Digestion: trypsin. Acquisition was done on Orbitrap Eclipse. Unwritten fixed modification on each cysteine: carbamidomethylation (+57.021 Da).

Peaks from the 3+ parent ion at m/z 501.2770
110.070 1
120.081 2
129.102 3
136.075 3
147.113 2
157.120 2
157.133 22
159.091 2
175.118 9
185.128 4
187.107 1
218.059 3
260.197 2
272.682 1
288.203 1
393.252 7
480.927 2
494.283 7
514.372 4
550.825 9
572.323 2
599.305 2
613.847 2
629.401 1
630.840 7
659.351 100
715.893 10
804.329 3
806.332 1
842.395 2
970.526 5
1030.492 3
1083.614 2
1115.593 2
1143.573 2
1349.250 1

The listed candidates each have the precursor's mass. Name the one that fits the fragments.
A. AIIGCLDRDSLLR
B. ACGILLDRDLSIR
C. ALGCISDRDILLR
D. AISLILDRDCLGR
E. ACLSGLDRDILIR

Which one? C, ALGCISDRDILLR. How many b and y ions match? 6 for A, 5 for B, 11 for C, 4 for D and 6 for E.

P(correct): 0.99
Identified fragments: y11++ (659.351); a2+ (157.133); y12++ (715.893); y1+ (175.118); y9++ (550.825); y6++ (393.252); y10++ (630.840); y8++ (494.283); y8-NH3+ (970.526); b2+ (185.128); y4+ (514.372); internal GC (218.059); b11-NH3++ (599.305); y9-NH3+ (1083.614); y5+ (629.401); y2+ (288.203)